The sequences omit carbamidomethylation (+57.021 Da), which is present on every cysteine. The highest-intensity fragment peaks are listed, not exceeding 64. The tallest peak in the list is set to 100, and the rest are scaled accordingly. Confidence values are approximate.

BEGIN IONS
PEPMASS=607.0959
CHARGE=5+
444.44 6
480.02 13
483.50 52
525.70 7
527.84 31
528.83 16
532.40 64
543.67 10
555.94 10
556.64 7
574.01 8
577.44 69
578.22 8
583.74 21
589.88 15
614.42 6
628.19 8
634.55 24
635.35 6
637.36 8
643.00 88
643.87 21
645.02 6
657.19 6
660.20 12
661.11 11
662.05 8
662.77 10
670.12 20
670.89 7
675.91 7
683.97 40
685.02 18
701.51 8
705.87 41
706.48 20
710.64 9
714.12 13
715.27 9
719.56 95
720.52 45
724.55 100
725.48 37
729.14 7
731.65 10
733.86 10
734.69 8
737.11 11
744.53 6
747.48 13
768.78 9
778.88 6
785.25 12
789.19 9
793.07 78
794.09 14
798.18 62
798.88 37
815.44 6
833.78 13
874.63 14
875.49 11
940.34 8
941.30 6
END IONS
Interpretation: VLNGEYDHIPEVAFYMVGHIEEVDQK
Certainty: 0.90
Modified residues: none
Chemical formula: C137H203N33O43S
Theoretical neutral mass: 3030.4433 Da
Mass error: -0.1 ppm
Bonds covered: 8 of 25
Marked peaks:
527.84: y9²⁺
532.40: y13³⁺
577.44: y10²⁺
634.55: b11²⁺
643.00: y11²⁺
683.97: b12²⁺
719.56: b13²⁺
747.48: y6
793.07: b14²⁺
798.18: y13²⁺
833.78: y14²⁺

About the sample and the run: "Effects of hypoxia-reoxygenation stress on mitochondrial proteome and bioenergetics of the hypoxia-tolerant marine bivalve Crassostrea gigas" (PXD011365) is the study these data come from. The sample is from Magallana gigas. Conditions of this sample: material: gill mitochondria; extract: phosphoprotein-enriched mitochondrial proteins. enzyme=trypsin. MS2 resolution: low (0.5 m/z tolerance).